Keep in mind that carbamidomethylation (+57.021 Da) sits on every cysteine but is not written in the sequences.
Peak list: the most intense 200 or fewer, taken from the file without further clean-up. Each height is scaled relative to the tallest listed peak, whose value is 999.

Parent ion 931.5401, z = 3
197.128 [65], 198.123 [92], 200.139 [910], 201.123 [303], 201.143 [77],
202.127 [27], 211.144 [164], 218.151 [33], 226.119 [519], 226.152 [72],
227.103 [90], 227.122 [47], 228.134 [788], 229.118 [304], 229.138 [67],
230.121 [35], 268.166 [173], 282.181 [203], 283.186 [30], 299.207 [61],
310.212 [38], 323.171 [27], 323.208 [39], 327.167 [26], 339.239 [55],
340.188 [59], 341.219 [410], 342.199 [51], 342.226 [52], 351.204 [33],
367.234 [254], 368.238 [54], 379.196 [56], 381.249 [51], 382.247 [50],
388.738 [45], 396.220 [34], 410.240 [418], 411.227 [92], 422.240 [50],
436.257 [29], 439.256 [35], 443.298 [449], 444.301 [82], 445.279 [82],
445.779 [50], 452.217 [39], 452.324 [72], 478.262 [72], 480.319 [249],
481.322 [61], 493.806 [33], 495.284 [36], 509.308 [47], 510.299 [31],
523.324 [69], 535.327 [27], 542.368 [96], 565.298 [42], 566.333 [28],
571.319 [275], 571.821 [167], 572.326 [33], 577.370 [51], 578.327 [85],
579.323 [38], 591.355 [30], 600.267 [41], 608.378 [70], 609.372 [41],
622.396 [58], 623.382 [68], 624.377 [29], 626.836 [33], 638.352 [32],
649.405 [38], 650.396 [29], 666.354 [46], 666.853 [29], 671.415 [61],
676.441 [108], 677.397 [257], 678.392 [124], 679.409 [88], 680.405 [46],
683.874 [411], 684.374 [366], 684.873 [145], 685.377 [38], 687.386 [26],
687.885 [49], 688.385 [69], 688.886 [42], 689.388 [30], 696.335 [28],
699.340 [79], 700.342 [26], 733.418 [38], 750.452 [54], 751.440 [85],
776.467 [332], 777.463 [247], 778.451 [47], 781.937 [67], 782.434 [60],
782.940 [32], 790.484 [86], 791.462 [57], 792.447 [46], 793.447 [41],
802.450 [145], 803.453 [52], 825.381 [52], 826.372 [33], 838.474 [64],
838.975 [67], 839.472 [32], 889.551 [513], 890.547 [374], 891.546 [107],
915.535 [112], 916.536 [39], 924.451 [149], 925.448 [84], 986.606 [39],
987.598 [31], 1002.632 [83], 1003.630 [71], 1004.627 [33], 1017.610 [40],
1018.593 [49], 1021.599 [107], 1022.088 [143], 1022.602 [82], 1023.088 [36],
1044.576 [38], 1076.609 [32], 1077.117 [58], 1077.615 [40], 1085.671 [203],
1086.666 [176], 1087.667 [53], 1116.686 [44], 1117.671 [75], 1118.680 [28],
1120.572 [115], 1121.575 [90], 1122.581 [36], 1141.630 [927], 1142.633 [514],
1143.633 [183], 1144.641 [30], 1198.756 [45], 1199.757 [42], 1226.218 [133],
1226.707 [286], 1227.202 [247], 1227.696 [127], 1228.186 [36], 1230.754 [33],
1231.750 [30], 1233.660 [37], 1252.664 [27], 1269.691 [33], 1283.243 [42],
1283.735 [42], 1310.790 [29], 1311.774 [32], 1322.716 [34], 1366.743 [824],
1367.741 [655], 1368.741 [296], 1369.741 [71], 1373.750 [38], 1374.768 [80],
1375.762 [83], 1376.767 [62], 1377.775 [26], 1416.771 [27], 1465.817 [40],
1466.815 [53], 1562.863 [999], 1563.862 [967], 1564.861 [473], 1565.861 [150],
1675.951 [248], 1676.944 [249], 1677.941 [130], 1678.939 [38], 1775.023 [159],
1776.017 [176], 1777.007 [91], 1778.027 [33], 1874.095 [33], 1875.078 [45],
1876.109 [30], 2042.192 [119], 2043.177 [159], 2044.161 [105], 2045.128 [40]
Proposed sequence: NILPLAQ(+0.98)PAVVLPVPQPEIMEVPKAK
ID confidence: high
Alternative assignments: NILPLAQPAVVLPVPQPEIMEVPKAK via the M+1 peak [very low]
Monoisotopic mass: 2791.5922 Da
Error: +2.3 ppm
Intensity explained: 69%
Cleavages seen: 19 of 25
Protein: Beta-casein (CSN2, P05814)
Precursor neutral mass: 2791.598 Da
Peaks accounted for (first sequence): 197.128 [internal-PV], 198.123 [internal-PQ-CO], 200.139 [a_2], 201.123 [y_2-NH3], 201.143 [a_2+i], 202.127 [y_2-NH3+i], 211.144 [internal-LP], 218.151 [y_2], 226.119 [internal-PQ], 227.103 [internal-Q(+0.98)P], 227.122 [internal-PQ+i], 228.134 [b_2], 229.118 [internal-EV], 229.138 [b_2+i], 230.121 [internal-EV+i], 268.166 [internal-PAV], 282.181 [internal-PLA], 283.186 [internal-PLA+i], 310.212 [internal-VLP], 323.171 [internal-PQP], 323.208 [b_3-H2O], 340.188 [internal-PEI], 341.219 [b_3], 367.234 [internal-PAVV], 368.238 [internal-PAVV+i], 411.227 [internal-PLAQ(+0.98)], 422.240 [internal-PVPQ], 443.298 [y_4], 444.301 [y_4+i], 452.217 [internal-PQPE], 480.319 [internal-PAVVL], 481.322 [internal-PAVVL+i], 542.368 [y_5], 565.298 [internal-PQPEI], 571.319 [y_10²⁺], 571.821 [y_10²⁺+i], 572.326 [y_10²⁺+2i], 577.370 [internal-PAVVLP], 600.267 [internal-PEIME], 622.396 [b_6], 626.836 [y_11-NH3²⁺], 671.415 [y_6], 683.874 [y_12²⁺], 684.374 [y_12²⁺+i], 684.873 [y_12²⁺+2i], 685.377 [y_12²⁺+3i], 699.340 [internal-PEIMEV], 700.342 [internal-PEIMEV+i], 733.418 [y_13²⁺], 751.440 [b_7], 781.937 [y_14²⁺], 782.434 [y_14²⁺+i], 782.940 [y_14²⁺+2i], 802.450 [y_7], 803.453 [y_7+i], 838.474 [y_15²⁺], 838.975 [y_15²⁺+i], 839.472 [y_15²⁺+2i], 915.535 [y_8], 916.536 [y_8+i], 1018.593 [b_10], 1021.599 [y_19²⁺], 1044.576 [y_9], 1077.117 [y_20-H2O²⁺], 1077.615 [y_20-H2O²⁺+i], 1117.671 [b_11], 1118.680 [b_11+i], 1141.630 [y_10], 1142.633 [y_10+i], 1143.633 [y_10+2i], 1144.641 [y_10+3i], 1226.707 [y_23²⁺], 1227.202 [y_23²⁺+i], 1227.696 [y_23²⁺+2i], 1230.754 [b_12], 1231.750 [b_12+i], 1252.664 [y_11-NH3], 1269.691 [y_11], 1283.243 [y_24²⁺], 1283.735 [y_24²⁺+i], 1310.790 [b_13-NH3], 1366.743 [y_12], 1367.741 [y_12+i], 1368.741 [y_12+2i], 1369.741 [y_12+3i], 1465.817 [y_13], 1466.815 [y_13+i], 1562.863 [y_14], 1563.862 [y_14+i], 1564.861 [y_14+2i], 1565.861 [y_14+3i], 1675.951 [y_15], 1676.944 [y_15+i], 1677.941 [y_15+2i], 1678.939 [y_15+3i], 1775.023 [y_16], 1776.017 [y_16+i], 1777.007 [y_16+2i], 1874.095 [y_17], 2042.192 [y_19]

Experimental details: In terms of species, the sample is from Homo sapiens. Sample details: material: breast milk. Fragmented using HCD.